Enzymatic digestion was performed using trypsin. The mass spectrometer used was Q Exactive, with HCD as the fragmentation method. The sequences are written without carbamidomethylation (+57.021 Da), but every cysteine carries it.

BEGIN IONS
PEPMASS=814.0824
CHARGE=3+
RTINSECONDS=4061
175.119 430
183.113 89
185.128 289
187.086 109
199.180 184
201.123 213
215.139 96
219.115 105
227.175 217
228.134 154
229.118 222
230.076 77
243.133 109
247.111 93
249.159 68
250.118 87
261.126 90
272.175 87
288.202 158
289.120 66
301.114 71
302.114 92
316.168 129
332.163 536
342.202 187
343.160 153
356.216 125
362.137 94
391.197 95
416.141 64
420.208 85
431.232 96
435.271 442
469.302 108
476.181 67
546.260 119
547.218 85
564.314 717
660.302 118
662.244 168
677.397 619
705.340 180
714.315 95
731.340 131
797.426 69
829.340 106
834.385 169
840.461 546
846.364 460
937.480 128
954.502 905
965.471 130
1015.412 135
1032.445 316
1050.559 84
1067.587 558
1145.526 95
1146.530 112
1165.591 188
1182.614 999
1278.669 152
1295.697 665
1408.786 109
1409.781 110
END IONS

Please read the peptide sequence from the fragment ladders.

Precursor: m/z 814.0824; charge: 3+; neutral mass: 2439.225 Da.

y series read C-terminus first; origin at water plus a proton (19.018):
y1 175.119: +156.101 = R
y2 288.202: +113.083 = L/I
y3 435.271: +147.069 = F
y4 564.314: +129.043 = E
y5 677.397: +113.083 = L/I
y6 840.461: +163.064 = Y
y7 954.502: +114.041 = N
y8 1067.587: +113.085 = L/I
y9 1182.614: +115.027 = D
y10 1295.697: +113.083 = L/I
y11 1408.786: +113.089 = L/I
Intact peptide (MH+) less the final y ion: 1031.45 = a gap (residues unknown)

b series from the N-terminal end, starting value H+ (1.007):
b2 185.128: +184.121 = maybe A + L/I; order not shown
b3 332.163: +147.035 = M(+15.99)
b4 431.232: +99.069 = V
b5 546.260: +115.028 = D
b6 660.302: +114.042 = N
b7 731.340: +71.038 = A
b8 846.364: +115.024 = D
b9 1032.445: +186.081 = W
b10 1145.526: +113.081 = L/I

Combined: [184.121]M(ox)VDNADWLLDLNYLEFLR. These steps give only the mass of each gap. Mass does not tell L from I, so L stands for either.

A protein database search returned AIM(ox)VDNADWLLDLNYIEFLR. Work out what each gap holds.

AI weighs 184.121, for the gap of 184.121.
Its calculated mass is 2439.214 Da, and the precursor gives 2439.225.

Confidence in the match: firm
Fragment annotation:
1182.614	y9
954.502	y7
564.314	y4
1295.697	y10
677.397	y5
1067.587	y8
840.461	y6
332.163	b3
846.364	b8
435.271	y3
175.119	y1
1032.445	b9
185.128	b2
229.118	internal-LD
227.175	internal-LL
201.123	internal-LD-CO
1165.591	y9-NH3
342.202	internal-LLD
199.180	internal-LL-CO
288.202	y2
228.134	internal-LN
343.160	internal-DLN
1278.669	y10-NH3
1015.412	b9-NH3
731.340	b7
937.480	y7-NH3
546.260	b5
660.302	b6
1146.530	b10 13C
1409.781	y11 13C
243.133	internal-IE
1408.786	y11
829.340	b8-NH3
219.115	internal-M(ox)V-CO
215.139	internal-IE-CO
431.232	b4
714.315	b7-NH3
1145.526	b10
391.197	internal-LNY
362.137	internal-M(ox)VD
247.111	internal-M(ox)V
302.114	internal-DW
261.126	internal-IM(ox)
1050.559	y8-NH3
230.076	internal-DN
301.114	internal-DNA
476.181	internal-M(ox)VDN
416.141	internal-DNAD